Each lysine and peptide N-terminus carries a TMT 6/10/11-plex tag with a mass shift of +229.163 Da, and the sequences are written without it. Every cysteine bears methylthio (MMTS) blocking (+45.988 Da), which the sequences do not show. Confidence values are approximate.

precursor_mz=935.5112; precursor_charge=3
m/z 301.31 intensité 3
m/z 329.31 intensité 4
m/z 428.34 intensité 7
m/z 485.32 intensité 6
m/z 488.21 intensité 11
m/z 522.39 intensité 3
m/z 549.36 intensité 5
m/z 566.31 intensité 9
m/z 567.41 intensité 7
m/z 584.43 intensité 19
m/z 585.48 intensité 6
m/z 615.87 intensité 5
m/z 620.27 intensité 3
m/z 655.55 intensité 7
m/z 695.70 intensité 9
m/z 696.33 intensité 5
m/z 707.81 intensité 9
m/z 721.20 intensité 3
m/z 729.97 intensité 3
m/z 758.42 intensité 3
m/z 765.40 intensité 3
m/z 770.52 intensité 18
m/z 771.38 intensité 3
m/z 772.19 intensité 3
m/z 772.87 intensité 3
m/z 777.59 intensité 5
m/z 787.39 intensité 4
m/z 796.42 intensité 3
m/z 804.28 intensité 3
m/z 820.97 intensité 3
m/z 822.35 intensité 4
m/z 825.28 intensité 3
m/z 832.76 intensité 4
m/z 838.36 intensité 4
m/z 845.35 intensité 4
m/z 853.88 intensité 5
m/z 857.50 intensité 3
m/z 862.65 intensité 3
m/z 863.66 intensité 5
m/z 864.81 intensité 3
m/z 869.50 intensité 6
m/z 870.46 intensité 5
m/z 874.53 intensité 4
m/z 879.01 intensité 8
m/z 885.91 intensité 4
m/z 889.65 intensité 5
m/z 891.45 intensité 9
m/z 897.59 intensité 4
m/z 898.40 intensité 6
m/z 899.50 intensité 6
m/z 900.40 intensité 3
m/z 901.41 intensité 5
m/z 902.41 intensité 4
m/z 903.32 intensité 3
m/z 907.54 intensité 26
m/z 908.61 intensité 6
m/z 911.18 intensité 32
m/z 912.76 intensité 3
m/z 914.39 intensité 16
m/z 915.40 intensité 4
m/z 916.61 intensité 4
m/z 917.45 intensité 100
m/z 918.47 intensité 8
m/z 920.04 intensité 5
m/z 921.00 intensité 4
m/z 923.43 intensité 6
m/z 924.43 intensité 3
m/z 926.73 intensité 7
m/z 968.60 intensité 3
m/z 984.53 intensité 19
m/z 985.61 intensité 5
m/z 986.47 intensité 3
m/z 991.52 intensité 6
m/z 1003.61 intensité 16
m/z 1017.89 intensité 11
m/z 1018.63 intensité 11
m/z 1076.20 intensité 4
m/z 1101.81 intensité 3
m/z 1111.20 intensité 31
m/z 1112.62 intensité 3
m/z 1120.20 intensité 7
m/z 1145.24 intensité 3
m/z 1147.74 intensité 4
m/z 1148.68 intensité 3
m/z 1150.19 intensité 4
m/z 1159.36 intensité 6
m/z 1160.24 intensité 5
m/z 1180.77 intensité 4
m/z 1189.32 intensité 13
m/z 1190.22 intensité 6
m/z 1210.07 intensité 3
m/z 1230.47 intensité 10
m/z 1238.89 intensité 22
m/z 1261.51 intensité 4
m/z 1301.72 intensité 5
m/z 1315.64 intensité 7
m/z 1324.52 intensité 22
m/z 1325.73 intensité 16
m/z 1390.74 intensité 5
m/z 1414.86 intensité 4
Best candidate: VVGVADVDYNELANIASKPSER
Reliability: high
Mods: only the fixed ones
Chemical formula: C117[13C]8H204N30[15N]2O40
Monoisotopic mass: 2803.5122 Da
Observed mass: 2803.512 Da
Termini: one end was not made by the enzyme
Assignments: 301.31 a1; 329.31 b1; 428.34 b2; 485.32 b3; 488.21 y4; 584.43 b4; 585.48 b4 iso1; 655.55 b5; 695.70 b11++; 707.81 y11++; 770.52 b6; 771.38 b6 iso1; 869.50 b7; 911.18 y14++; 968.60 y15++; 984.53 b8; 1003.61 y7; 1017.89 y16++; 1111.20 y18++; 1147.74 b9; 1148.68 b9 iso1; 1189.32 y20++; 1238.89 y21++; 1301.72 y10; 1390.74 b11; 1414.86 y11

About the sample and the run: Sample source (organism): Homo sapiens. The peptides come from proteins digested with trypsin. Peptides were fragmented with CID and the spectra were recorded on Orbitrap Fusion Lumos. Fragment masses are of low resolution, good to about 0.5 m/z.